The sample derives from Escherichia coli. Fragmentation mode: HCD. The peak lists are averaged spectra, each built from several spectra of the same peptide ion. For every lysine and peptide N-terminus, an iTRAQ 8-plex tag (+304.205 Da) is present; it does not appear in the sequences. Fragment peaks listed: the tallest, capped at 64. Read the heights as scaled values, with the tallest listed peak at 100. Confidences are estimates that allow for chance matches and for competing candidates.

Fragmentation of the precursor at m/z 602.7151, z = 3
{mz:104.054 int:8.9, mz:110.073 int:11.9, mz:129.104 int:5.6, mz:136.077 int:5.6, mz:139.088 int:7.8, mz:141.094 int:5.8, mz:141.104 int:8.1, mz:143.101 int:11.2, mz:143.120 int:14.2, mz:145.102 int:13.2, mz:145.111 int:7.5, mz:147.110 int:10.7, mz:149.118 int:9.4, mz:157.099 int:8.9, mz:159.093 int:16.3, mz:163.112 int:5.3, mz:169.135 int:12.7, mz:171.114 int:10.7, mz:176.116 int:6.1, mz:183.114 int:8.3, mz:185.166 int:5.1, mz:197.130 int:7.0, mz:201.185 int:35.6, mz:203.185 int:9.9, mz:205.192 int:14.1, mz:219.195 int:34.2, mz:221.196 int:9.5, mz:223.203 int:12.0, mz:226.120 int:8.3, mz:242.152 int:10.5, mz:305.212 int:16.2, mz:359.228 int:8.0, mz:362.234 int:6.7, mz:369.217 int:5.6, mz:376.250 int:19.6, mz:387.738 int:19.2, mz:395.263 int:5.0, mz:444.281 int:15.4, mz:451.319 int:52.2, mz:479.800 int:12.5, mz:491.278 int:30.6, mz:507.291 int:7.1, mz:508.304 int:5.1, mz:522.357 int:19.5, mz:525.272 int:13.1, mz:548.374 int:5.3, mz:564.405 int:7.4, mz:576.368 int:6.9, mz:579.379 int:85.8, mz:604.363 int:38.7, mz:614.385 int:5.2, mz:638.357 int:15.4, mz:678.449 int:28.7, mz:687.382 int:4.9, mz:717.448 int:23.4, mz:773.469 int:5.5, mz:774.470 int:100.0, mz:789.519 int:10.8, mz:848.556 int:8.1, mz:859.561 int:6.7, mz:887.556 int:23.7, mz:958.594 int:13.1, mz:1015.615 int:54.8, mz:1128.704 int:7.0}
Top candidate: GEILGIAGLVGAK - very strong
Modifications: only the fixed ones; Molecular formula: C68[13C]14H144N20[15N]2O22; Calculated monoisotopic mass: 1805.1236 Da; Intensity explained: 56%; Source protein: Galactose/methyl galactoside import ATP-binding protein MglA (mglA, P0AAG8); Residues the ladder does not order: none
Explained peaks:
ion	m/z
y1 +K	451.319
y2 +A	522.357
y3 +G	579.379
y4 +V	678.449
y6 +GL	848.556
b1 +G	362.234
b2 +E	491.278
b3 +I	604.363
b4 +L	717.448
b5 +G	774.470
b6 +I	887.556
b7 +A	958.594
b8 +G	1015.615
b9 +L	1128.704
a3	576.368
a6	859.561
int. VG-CO	129.104
int. LG-CO	143.120
int. VG	157.099
int. LG	171.114
int. GIA	242.152
cleaved tag	305.212